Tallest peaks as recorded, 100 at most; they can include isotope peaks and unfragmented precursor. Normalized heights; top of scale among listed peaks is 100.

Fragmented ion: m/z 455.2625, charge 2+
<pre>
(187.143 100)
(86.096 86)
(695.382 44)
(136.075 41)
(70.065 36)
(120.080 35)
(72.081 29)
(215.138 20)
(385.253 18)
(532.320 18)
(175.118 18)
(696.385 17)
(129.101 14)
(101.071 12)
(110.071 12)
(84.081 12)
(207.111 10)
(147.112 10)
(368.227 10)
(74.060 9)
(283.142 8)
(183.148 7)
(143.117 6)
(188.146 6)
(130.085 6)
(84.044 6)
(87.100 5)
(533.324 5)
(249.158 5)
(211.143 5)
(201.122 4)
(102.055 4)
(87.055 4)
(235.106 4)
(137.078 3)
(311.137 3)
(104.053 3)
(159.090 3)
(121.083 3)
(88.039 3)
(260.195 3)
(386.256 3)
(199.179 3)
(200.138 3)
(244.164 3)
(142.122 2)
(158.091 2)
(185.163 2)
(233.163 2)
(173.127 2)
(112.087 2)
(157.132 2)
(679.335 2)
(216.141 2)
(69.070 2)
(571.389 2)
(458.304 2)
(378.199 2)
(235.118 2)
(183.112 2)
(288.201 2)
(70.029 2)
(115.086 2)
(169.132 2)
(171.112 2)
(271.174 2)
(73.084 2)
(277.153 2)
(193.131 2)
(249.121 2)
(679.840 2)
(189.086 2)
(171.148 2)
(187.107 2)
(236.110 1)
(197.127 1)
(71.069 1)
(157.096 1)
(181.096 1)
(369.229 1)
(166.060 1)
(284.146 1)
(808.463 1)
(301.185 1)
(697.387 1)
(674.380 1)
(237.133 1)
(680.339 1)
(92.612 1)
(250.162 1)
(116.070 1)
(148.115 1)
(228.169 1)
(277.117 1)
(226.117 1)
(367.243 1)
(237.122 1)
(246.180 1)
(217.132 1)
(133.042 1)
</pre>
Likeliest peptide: TLYFPLR (0.99)
Modified residues: none | Calculated monoisotopic mass: 908.5120 Da | Error: -1.7 ppm | Protein's organism: Sparus aurata
Assigned peaks: 187.143 is a2; 86.096 is imm(L/I); 695.382 is y5; 136.075 is imm(Y); 70.065 is imm(P); 120.080 is imm(F); 215.138 is b2; 385.253 is y3; 532.320 is y4; 175.118 is y1; 696.385 is y5 isotope; 368.227 is y3-17; 74.060 is a1; 283.142 is int. YF-28; 183.148 is int. PL-28; 188.146 is a2 isotope; 87.100 is imm(L/I) isotope; 533.324 is y4 isotope; 249.158 is int. LY-28; 211.143 is int. PL; 137.078 is imm(Y) isotope; 311.137 is int. YF; 121.083 is imm(F) isotope; 386.256 is y3 isotope; 158.091 is y1-17; 112.087 is imm(R-17); 216.141 is b2 isotope; 378.199 is b3; 288.201 is y2; 271.174 is y2-17; 277.153 is int. LY; 197.127 is b2-18; 71.069 is imm(P) isotope; 369.229 is y3-17 isotope; 284.146 is int. YF-28 isotope; 808.463 is y6; 697.387 is y5 2nd isotope; 250.162 is int. LY-28 isotope; 367.243 is y3-18

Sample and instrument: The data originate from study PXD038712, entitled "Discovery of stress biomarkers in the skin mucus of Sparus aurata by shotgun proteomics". Species: Sparus aurata. Sample details: material: skin mucus; treatment: hypoxia. The sample was digested using trypsin. Which instrument? Q Exactive.